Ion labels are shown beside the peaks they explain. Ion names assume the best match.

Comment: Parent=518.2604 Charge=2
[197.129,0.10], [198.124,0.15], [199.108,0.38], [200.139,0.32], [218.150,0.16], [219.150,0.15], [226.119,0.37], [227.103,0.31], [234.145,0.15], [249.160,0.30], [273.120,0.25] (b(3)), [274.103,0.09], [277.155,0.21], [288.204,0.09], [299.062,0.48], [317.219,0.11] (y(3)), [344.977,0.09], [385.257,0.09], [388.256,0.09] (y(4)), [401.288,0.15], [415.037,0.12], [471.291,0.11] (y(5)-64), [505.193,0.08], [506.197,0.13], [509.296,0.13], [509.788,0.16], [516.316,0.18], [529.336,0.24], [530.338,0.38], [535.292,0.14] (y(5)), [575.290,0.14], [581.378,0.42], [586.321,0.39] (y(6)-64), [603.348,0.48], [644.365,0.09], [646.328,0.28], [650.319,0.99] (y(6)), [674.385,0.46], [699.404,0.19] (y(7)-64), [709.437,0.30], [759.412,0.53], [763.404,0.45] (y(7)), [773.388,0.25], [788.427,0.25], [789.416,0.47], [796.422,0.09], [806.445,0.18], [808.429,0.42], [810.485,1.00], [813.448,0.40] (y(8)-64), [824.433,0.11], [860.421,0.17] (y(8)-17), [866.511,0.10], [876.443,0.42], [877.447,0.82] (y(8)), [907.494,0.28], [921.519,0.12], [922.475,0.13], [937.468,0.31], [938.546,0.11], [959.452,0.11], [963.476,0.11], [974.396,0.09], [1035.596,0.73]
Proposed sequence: SANIDM[+15.9949]AGLK [99%]
Mods: oxidation on M6
Precursor error: -0.4 ppm
Bonds covered: 6 of 9
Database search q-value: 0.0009
Observed mass: 1034.506 Da

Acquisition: The analysed material came from Saccharomyces cerevisiae. Conditions of this sample: material: affinity pull-down eluate. Cleavage enzyme: trypsin. The peptides were measured on Orbitrap Fusion Lumos. The software merged each recognised isotope cluster into one peak at charge 1.